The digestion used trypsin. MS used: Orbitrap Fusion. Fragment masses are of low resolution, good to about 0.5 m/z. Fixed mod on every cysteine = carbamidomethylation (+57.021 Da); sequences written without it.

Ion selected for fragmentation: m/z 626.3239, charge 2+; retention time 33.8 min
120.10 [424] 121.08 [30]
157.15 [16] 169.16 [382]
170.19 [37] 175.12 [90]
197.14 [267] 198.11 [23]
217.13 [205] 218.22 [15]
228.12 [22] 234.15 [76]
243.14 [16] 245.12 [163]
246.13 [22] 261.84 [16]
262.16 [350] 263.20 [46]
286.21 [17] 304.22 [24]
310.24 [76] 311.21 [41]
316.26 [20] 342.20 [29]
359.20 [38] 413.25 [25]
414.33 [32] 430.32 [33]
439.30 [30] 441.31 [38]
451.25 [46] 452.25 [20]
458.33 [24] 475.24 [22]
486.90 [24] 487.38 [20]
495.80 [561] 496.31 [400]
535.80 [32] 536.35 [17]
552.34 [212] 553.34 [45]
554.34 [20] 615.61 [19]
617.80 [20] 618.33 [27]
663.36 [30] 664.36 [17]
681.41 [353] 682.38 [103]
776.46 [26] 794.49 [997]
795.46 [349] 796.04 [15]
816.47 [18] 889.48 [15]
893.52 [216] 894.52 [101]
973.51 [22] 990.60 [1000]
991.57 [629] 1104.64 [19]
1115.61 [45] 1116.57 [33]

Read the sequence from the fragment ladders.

Precursor m/z 626.3239 at 2+ works out to 1250.633 Da neutral mass.

Starting from water plus a proton (19.018), the y series reads from the C-terminus:
y1 175.12: +156.10 = R
y2 304.22: +129.10 = E
y3 451.25: +147.03 = F
y4 552.34: +101.09 = T
y5 681.41: +129.07 = E
y6 794.49: +113.08 = L/I
y7 893.52: +99.03 = V
y8 990.60: +97.08 = P
How far from the last y ion to MH+? 261.04 = possibly C(+57.02) + T, or F + N, or M(+15.99) + N

b series (read from the N-terminus; start 1.007, a proton):
b2 262.16: +261.15 = possibly C(+57.02) + T, or F + N, or M(+15.99) + N
b3 359.20: +97.04 = P
b4 458.33: +99.13 = V

Combined: [261.15]PVLETFER. These steps give only the mass of each gap. Leu and Ile weigh the same, so both are written L.

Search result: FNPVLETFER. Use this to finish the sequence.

Gap 261.15 -> FN (261.111)
Calculated mass 1250.630 Da; observed 1250.633 Da.

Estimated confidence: 0.99
Fragment matches: 175.12 is y1; 304.22 is y2; 451.25 is y3; 552.34 is y4; 681.41 is y5; 794.49 is y6; 893.52 is y7; 990.60 is y8; 495.80 is y8^2; 262.16 is b2; 359.20 is b3; 458.33 is b4; 157.15 is y1-H2O; 663.36 is y5-H2O; 776.46 is y6-H2O; 973.51 is y8-NH3; 245.12 is b2-NH3; 342.20 is b3-NH3; 441.31 is b4-NH3; 234.15 is a2; 430.32 is a4; 795.46 is y6 13C; 894.52 is y7 13C; 991.57 is y8 13C